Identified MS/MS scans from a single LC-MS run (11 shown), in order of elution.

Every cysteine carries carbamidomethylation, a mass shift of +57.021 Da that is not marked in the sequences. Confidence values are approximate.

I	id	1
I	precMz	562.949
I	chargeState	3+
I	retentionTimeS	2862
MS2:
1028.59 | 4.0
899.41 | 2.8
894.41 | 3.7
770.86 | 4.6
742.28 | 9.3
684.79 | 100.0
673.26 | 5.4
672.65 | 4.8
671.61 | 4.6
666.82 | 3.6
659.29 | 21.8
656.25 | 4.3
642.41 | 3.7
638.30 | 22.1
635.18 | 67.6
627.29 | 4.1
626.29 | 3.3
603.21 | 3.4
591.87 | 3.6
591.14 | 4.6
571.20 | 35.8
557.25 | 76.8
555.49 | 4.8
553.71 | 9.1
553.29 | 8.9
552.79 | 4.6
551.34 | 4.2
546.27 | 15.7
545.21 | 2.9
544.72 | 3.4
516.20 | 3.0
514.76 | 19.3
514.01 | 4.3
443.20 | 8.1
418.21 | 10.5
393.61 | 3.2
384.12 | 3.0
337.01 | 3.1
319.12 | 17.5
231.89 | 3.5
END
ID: RVPDTSENEIQVN[+0.9840]GK (confidence 0.98)
Intensity explained: 82%
Taxon: Desulfococcus multivorans
Order taken from the database: R1-S6, E7-N8
Fragment annotation:
y3: 319.12
b7-18^2: 384.12
y4: 418.21
y8-17^2 or y8-18^2: 443.20
b9^2: 514.76
y9^2: 516.20
y5: 546.27
precursor-18^3: 557.25
b10^2: 571.20
b11-18^2: 626.29
b11^2: 635.18
b6-18: 638.30
y6-17: 642.41
b6: 656.25
y6: 659.29
b12^2: 684.79
b13^2: 742.28
b14^2: 770.86
b8: 899.41

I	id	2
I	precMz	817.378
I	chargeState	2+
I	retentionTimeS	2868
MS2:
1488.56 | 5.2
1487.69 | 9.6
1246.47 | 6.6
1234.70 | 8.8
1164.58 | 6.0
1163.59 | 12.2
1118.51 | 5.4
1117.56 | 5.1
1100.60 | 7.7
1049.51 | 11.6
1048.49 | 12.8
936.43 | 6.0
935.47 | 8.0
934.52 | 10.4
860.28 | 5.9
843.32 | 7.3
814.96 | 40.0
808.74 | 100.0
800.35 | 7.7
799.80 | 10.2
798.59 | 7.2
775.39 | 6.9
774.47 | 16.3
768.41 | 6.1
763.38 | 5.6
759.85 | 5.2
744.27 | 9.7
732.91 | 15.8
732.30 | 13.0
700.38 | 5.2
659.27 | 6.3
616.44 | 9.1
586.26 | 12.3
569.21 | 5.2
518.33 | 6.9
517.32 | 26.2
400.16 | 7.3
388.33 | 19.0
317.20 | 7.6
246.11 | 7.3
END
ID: VANDAN[+0.9840]NCGTVEAAVK (confidence 0.98)
Intensity explained: 71%
Taxon: Desulfococcus multivorans
Order taken from the database: V1-A2, N3-D4, G9-T10
Fragment annotation:
y2: 246.11
y3: 317.20
y4: 388.33
b4: 400.16
y5: 517.32
y5 iso1: 518.33
b6-17: 569.21
b6: 586.26
y6: 616.44
y14^2: 732.30
y8: 774.47
y8 iso1: 775.39
precursor-18^2: 808.74
b8-17: 843.32
b8: 860.28
y9: 934.52
y9 iso1: 935.47
y10: 1048.49
b11-17: 1100.60
b11: 1117.56
y11: 1163.59
y11 iso1: 1164.58
y12: 1234.70
b12: 1246.47
b15: 1487.69
b15 iso1: 1488.56

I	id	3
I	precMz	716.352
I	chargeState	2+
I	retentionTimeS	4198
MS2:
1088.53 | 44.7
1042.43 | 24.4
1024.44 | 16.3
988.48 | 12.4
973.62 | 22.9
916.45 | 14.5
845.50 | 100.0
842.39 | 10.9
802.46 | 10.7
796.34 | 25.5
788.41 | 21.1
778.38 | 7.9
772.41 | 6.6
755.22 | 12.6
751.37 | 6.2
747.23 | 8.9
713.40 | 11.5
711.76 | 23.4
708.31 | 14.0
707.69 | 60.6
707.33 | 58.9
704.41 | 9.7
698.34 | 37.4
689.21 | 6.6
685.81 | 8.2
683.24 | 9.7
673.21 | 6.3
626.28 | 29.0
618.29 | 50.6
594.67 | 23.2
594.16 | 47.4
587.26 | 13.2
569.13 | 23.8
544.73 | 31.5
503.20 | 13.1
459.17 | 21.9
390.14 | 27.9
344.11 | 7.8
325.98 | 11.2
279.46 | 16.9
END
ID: EDVN[+0.9840]GAGGLDIGGEK (confidence 0.90)
Intensity explained: 69%
Taxon: Desulfococcus multivorans
Order taken from the database: E1-D2, G8-L9, G12-K15
Fragment annotation:
b3: 344.11
y4: 390.14
b4: 459.17
y5: 503.20
y12^2: 544.73
b6-18: 569.13
b6: 587.26
y13^2: 594.16
y6: 618.29
b7-18: 626.28
a8: 673.21
b8-18: 683.24
precursor-18^2: 707.69
y7-18: 713.40
y8: 788.41
b9-18: 796.34
y9: 845.50
y10: 916.45
y11: 973.62
b11-18: 1024.44
b11: 1042.43
y12: 1088.53

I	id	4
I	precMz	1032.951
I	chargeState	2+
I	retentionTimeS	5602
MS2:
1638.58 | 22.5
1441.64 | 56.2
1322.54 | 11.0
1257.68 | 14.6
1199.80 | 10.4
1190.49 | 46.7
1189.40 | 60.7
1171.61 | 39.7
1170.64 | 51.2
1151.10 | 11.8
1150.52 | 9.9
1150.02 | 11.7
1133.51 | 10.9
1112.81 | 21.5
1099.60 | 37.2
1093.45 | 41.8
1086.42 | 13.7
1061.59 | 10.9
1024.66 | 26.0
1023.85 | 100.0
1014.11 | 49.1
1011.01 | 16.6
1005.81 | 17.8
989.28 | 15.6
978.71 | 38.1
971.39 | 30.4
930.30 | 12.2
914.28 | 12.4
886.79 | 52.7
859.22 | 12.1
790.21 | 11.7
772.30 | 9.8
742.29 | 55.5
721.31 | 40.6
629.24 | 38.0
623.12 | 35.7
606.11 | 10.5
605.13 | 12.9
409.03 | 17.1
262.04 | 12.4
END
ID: QYSEDPSSAQGGDLGYFSR isolated at M+1 (confidence 0.99)
Intensity explained: 65%
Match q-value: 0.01
Taxon: Desulfococcus multivorans
Order taken from the database: Q1-Y2, S3-D5, P6-S7, G12-D13, G15-Y16, S18-R19
Fragment annotation:
y2: 262.04
y3: 409.03
b5-18: 605.13
b5: 623.12
y5: 629.24
y14^2: 721.31
y6: 742.29
b7-17: 790.21
y17^2: 886.79
y8: 914.28
y9: 971.39
b10: 1093.45
y10: 1099.60
b11-17: 1133.51
b11: 1150.52
y11: 1170.64
y11 iso1: 1171.61
b12-18: 1189.40
b12-18 iso1: 1190.49
y12: 1257.68
b13: 1322.54
y14: 1441.64
b16-17: 1638.58

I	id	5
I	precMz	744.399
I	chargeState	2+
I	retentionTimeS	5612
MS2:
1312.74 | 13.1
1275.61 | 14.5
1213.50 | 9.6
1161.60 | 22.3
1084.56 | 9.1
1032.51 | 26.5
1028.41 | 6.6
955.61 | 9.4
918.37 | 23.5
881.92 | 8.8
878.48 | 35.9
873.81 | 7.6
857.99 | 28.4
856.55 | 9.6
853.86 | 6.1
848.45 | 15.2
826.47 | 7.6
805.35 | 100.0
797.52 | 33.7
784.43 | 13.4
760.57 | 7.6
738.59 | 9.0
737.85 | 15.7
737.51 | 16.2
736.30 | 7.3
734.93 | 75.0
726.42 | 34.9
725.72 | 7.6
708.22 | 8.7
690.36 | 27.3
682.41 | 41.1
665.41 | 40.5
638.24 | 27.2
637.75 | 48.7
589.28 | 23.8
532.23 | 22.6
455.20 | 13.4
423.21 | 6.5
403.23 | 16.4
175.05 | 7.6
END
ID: VLLENIDTGEEVR isolated at M+1 (confidence 0.99)
Intensity explained: 66%
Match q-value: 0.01
Taxon: Desulfococcus multivorans
Order taken from the database: V1-L2
Fragment annotation:
y1: 175.05
y3: 403.23
b4: 455.20
y4: 532.23
y5: 589.28
y11^2: 637.75
b6-17: 665.41
b6: 682.41
y6: 690.36
precursor-18^2: 734.93
b7: 797.52
y7: 805.35
y8: 918.37
b9: 955.61
y9: 1032.51
b10: 1084.56
y10: 1161.60
b11: 1213.50
b12: 1312.74

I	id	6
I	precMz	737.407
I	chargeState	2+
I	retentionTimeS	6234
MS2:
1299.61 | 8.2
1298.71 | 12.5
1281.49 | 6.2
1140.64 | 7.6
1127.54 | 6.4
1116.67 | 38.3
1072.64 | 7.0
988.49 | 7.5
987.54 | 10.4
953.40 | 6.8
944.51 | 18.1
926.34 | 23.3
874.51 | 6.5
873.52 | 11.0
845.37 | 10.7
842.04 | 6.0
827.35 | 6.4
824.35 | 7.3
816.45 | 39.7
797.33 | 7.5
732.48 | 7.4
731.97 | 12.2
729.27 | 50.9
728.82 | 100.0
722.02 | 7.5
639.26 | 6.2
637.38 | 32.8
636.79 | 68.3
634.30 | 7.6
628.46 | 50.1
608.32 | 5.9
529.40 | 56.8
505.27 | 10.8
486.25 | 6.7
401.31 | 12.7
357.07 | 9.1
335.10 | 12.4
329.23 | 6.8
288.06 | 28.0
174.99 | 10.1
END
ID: SIGVENGGMVQIIR isolated at M+1 (confidence 0.99)
Intensity explained: 75%
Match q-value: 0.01
Taxon: Desulfococcus multivorans
Order taken from the database: S1-I2, G8-M9
Fragment annotation:
y1: 174.99
y2: 288.06
a4: 329.23
b4: 357.07
y3: 401.31
b5: 486.25
y4: 529.40
y11^2: 608.32
y5: 628.46
y12^2: 636.79
b7-18: 639.26
precursor-17^2: 728.82
y7: 816.45
b9-18: 827.35
b9: 845.37
y8: 873.52
y8 iso1: 874.51
b10-18: 926.34
b10: 944.51
y9: 987.54
y9 iso1: 988.49
b11: 1072.64
y10: 1116.67
b13: 1298.71
b13 iso1: 1299.61

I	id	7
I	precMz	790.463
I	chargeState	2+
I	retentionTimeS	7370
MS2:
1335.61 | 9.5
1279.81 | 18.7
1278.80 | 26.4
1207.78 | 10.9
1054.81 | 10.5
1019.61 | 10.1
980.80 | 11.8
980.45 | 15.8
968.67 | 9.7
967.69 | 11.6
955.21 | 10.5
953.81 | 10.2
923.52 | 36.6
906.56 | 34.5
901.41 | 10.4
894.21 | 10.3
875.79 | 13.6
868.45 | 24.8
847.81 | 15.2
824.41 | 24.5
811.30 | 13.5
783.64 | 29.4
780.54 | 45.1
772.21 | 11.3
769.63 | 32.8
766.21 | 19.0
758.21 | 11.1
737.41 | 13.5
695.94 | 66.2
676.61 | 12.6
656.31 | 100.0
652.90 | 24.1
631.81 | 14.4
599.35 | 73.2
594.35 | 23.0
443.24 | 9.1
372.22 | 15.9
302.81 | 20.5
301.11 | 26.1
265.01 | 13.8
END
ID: TSPLNVVVIGGVAAGPK isolated at M+1 (confidence 0.99)
Intensity explained: 66%
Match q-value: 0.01
Taxon: Desulfococcus multivorans
Order taken from the database: T1-S2, P3-V6, G11-V12, P16-K17
Fragment annotation:
y3: 301.11
y4: 372.22
y5: 443.24
b6-18: 594.35
y7: 599.35
y8: 656.31
y15^2: 695.94
y9: 769.63
precursor-18^2: 780.54
y10: 868.45
b9-17: 906.56
b9: 923.52
y11: 967.69
b10: 980.45
b11-18: 1019.61
b13: 1207.78
b14: 1278.80
b14 iso1: 1279.81
b15: 1335.61

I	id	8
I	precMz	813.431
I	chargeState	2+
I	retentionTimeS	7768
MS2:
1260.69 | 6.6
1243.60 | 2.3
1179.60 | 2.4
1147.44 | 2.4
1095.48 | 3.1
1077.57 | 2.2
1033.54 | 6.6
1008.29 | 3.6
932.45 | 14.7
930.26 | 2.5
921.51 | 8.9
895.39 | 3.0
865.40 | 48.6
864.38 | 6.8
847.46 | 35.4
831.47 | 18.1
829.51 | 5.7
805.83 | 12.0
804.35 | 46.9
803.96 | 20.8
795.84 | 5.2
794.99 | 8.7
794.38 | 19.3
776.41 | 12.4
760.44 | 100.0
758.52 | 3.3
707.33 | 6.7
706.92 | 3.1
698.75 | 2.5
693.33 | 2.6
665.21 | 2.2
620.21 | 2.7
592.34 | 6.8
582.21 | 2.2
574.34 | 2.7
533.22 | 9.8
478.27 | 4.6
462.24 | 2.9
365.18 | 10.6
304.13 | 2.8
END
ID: VLTMFTTAPANIMSK isolated at M+1 (confidence 0.99)
Intensity explained: 70%
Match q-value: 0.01
Taxon: Desulfococcus multivorans
Order taken from the database: V1-L2, T3-T6, P9-N11, M13-K15
Fragment annotation:
y3: 365.18
y4: 478.27
b6: 693.33
y13^2: 706.92
y7: 760.44
b7-18: 776.41
b7: 794.38
precursor-18^2: 804.35
y8: 831.47
b8-18: 847.46
b8: 865.40
y9: 932.45
b12-17: 1243.60
b12: 1260.69

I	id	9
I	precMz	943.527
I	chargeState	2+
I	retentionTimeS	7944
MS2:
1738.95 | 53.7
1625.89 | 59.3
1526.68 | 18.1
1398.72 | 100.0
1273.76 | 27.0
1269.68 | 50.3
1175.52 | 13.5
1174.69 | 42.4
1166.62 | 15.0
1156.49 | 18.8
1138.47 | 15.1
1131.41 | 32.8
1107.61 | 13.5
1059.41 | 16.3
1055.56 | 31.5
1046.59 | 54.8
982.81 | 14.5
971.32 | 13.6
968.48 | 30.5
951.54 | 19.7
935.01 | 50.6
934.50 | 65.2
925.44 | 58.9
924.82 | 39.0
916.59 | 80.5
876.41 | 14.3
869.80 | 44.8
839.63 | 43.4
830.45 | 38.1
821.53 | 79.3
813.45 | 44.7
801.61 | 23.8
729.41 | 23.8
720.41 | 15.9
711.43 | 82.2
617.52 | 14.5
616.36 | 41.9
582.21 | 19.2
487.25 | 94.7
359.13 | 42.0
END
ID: LQQELVQESTLEQVLK isolated at M+1 (confidence 0.99)
Intensity explained: 71%
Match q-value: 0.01
Taxon: Desulfococcus multivorans
Order taken from the database: L1-L5
Fragment annotation:
y3: 359.13
y4: 487.25
y5: 616.36
y5 iso1: 617.52
b6: 711.43
y6: 729.41
y7-17 or y14-18^2: 813.45
b7-18: 821.53
y7: 830.45
b7: 839.63
precursor-18^2: 934.50
b8-17: 951.54
b8: 968.48
y9: 1046.59
b9: 1055.56
b10-18: 1138.47
b10: 1156.49
y10: 1174.69
y10 iso1: 1175.52
b11: 1269.68
y11: 1273.76
b12: 1398.72
b13: 1526.68
b14: 1625.89
b15: 1738.95

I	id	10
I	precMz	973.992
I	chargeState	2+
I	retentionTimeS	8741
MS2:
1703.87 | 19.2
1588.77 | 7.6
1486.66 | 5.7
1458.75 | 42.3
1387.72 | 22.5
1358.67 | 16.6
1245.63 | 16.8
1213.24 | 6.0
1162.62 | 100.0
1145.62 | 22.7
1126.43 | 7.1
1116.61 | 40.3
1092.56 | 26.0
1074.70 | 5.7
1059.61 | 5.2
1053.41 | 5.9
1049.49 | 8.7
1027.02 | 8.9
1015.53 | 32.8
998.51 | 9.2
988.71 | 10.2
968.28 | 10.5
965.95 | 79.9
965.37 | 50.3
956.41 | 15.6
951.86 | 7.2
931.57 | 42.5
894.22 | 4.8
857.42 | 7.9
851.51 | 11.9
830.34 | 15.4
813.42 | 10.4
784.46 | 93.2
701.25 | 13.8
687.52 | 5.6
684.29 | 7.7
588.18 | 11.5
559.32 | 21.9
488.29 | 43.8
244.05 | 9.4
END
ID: MNITQIEGQFPQAPFPK isolated at M+1 (confidence 0.99)
Intensity explained: 72%
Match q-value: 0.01
Taxon: Desulfococcus multivorans
Order taken from the database: M1-T4, P14-F15, P16-K17
Fragment annotation:
y2: 244.05
y4: 488.29
y5: 559.32
b5: 588.18
b6-17: 684.29
y6: 687.52
b6: 701.25
y7: 784.46
b7-17: 813.42
b7: 830.34
y8: 931.57
precursor-17^2: 965.37
b9-17: 998.51
b9: 1015.53
y9: 1059.61
y10: 1116.61
b10-17: 1145.62
b10: 1162.62
y11: 1245.63
y12: 1358.67
b12: 1387.72
b13: 1458.75
y13: 1486.66

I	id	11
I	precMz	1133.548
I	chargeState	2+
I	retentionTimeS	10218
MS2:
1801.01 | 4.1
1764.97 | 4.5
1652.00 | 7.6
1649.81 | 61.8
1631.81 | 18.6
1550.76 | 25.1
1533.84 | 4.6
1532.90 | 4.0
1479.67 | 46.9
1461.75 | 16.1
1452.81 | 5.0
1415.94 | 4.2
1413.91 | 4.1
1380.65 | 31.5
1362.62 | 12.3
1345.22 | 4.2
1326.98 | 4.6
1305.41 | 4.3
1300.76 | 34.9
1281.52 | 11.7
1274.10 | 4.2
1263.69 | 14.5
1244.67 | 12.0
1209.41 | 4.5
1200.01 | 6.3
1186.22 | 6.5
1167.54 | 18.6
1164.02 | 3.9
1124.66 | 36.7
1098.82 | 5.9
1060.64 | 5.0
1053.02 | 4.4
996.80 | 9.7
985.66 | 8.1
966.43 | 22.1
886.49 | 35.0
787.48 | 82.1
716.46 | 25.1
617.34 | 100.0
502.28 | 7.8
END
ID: SGESEDTFISDLVVAVN[+0.9840]GGQIK (confidence 0.95)
Intensity explained: 85%
Taxon: Desulfococcus multivorans
Order taken from the database: S1-E3, S4-F8, S10-D11, G18-K22
Fragment annotation:
y5: 502.28
y6: 617.34
y7: 716.46
y8: 787.48
y9: 886.49
b9: 966.43
y10: 985.66
y19^2: 996.80
y11: 1098.82
precursor-18^2: 1124.66
b12-18: 1263.69
b12: 1281.52
y13: 1300.76
b13-18: 1362.62
b13: 1380.65
y14: 1413.91
b14-18: 1461.75
b14: 1479.67
b15: 1550.76
b16-18: 1631.81
b16: 1649.81
b17: 1764.97

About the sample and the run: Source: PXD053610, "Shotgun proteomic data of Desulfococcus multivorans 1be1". The sample material stems from Desulfococcus multivorans DSM 2059. Proteogenomic study of how Desulfobacteraceae sulfate-reducing bacteria achieve nutritional versatility. Desulfococcus multivorans 1be1 was grown on many single substrates (17 conditions), and whole-cell soluble proteomes from three biological replicates per substrate were profiled by shotgun LC-MS/MS to find substrate-specific and constitutive proteins. Recorded for this sample: strain: 1be1 (DSM 2059); material: cells; extract: whole-cell lysate, tryptic digest (soluble proteins, shotgun). Peptides were produced with trypsin as the protease. Source instrument: Bruker Daltonics amaZon series. Fragment m/z values are accurate only to about 0.5.